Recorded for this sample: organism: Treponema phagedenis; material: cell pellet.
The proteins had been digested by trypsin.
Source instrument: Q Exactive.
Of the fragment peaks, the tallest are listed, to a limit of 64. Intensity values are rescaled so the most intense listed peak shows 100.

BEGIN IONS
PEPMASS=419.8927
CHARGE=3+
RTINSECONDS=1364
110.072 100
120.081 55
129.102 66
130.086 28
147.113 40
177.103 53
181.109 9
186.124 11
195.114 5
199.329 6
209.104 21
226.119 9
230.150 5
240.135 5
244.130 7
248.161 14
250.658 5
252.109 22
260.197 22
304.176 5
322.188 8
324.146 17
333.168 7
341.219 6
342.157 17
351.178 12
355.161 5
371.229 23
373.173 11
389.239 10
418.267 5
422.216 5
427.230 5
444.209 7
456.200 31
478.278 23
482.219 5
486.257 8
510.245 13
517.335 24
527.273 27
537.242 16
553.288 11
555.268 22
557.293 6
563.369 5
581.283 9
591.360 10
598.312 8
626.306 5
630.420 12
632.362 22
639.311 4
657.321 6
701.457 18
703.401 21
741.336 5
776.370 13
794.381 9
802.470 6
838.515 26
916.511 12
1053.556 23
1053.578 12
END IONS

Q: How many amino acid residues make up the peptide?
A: 11 amino acid residues.

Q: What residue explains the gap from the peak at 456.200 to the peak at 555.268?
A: The gap is 99.068, which matches valine (V), residue mass 99.068.

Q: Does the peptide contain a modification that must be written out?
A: No modification to report.

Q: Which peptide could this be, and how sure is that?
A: GFHNVADKELK - near certain

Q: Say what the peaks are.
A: 110.07 -> Imm-H; 120.08 -> Imm-F; 129.10 -> y1-H2O; 130.09 -> y1-NH3; 147.11 -> y1; 177.10 -> a2; 244.13 -> int DK; 250.66 -> y4-NH3^2; 252.11 -> int HN; 260.20 -> y2; 324.15 -> b3-H2O; 342.16 -> b3; 351.18 -> int HNV; 355.16 -> int DKE-H2O; 371.23 -> y3-H2O; 373.17 -> int DKE; 389.24 -> y3; 422.22 -> int HNVA; 444.21 -> int ADKE; 456.20 -> b4; 486.26 -> int DKEL; 517.34 -> y4; 527.27 -> a5; 555.27 -> b5; 598.31 -> a6; 626.31 -> b6; 632.36 -> y5; 703.40 -> y6; 741.34 -> b7; 802.47 -> y7; 916.51 -> y8; 1053.58 -> y9
Likely co-fragmented peptide: HAIVGITK (2+, m/z 419.76): 209.10 -> b2; 248.16 -> y2; 322.19 -> b3; 418.27 -> y4; 478.28 -> b5; 591.36 -> b6; 630.42 -> y6; 701.46 -> y7